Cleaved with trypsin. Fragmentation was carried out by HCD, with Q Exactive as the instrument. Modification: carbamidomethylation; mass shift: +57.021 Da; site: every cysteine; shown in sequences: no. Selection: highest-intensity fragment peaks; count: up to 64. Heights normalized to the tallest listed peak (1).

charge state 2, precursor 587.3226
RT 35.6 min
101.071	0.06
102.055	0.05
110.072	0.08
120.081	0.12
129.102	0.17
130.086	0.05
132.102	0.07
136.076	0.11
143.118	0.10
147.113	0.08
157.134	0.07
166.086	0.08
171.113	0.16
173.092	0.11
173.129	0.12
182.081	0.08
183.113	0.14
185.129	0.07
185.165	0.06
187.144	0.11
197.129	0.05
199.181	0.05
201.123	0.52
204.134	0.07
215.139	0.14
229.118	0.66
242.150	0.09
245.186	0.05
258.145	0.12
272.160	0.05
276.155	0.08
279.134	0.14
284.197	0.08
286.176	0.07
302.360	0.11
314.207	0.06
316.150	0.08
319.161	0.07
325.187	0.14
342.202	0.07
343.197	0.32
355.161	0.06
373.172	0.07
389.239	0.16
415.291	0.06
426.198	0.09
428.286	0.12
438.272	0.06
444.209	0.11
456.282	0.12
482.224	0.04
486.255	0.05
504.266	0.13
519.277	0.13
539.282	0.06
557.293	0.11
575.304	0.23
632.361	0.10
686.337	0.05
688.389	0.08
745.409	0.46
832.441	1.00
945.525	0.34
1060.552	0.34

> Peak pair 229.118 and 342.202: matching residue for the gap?
The two peaks differ by 113.084; this matches leucine or isoleucine (L/I), residue mass 113.084.

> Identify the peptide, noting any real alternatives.
IDISGLADIEK
Conf.: almost certain
Also possible: none in contention

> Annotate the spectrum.
147.113 = y1, 276.155 = y2, 389.239 = y3, 504.266 = y4, 575.304 = y5, 688.389 = y6, 745.409 = y7, 832.441 = y8, 945.525 = y9, 1060.552 = y10, 229.118 = b2, 342.202 = b3, 486.255 = b5, 129.102 = y1-H2O, 130.086 = y1-NH3, 258.145 = y2-H2O, 557.293 = y5-H2O, 201.123 = a2, 314.207 = a3, 143.118 = int(GL-CO), 157.134 = int(LA-CO), 171.113 = int(GL), 185.129 = int(LA), 242.150 = int(GLA), 316.150 = int(DIS), 373.172 = int(DISG), 102.055 = immonium E

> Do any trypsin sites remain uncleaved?
Count: 0.